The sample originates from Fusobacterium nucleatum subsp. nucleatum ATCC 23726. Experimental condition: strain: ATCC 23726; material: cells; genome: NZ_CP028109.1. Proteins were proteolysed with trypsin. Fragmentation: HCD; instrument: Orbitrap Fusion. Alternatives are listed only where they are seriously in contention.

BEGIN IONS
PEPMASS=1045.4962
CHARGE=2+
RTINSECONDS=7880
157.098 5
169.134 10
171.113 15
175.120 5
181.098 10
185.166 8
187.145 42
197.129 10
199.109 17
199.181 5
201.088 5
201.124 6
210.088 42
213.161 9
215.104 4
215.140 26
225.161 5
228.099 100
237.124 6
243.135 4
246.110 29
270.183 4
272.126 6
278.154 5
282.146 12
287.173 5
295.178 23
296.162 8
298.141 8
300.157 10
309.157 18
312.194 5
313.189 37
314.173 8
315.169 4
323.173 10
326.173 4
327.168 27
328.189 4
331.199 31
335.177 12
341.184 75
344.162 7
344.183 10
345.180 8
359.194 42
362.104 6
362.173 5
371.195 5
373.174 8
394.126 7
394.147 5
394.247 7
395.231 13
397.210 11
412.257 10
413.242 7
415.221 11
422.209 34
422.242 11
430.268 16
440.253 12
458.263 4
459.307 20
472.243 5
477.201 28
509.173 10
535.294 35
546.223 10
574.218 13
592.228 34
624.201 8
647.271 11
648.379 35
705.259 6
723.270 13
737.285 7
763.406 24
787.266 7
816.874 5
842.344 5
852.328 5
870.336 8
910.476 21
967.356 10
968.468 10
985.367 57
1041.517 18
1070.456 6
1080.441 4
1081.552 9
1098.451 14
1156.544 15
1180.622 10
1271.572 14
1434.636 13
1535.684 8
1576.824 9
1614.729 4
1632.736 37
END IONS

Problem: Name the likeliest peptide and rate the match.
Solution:
* GSTIVPTYDDMFDILSGMK [confident]

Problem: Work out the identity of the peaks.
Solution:
228.099 b3-H2O
246.110 b3
278.154 y2
331.199 a4
335.177 y3
341.184 b4-H2O
344.162 int. PTY-H2O
359.194 b4
362.104 int. DDM
362.173 int. PTY
394.126 int. YDD
394.147 int. DMF
422.209 y4
430.268 a5
440.253 b5-H2O
458.263 b5
477.201 int. PTYD
509.173 int. DDMF
535.294 y5
592.228 int. PTYDD
648.379 y6
723.270 int. PTYDDM
763.406 y7
816.874 y14++
910.476 y8
1041.517 y9
1156.544 y10
1271.572 y11
1434.636 y12
1535.684 y13
1614.729 y14-H2O
1632.736 y14

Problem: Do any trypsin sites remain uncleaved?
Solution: There are none.

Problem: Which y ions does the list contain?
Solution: y2, y3, y4, y5, y6, y7, y8, y9, y10, y11, y12, y13 and y14.

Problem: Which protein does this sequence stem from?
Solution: LUD domain-containing protein (HMPREF0397_1652, D5REL7), residues 125 to 143.

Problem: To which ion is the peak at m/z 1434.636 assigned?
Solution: m/z 1434.636 is y12: the last 12 residues (YDDMFDILSGMK), charge 1+.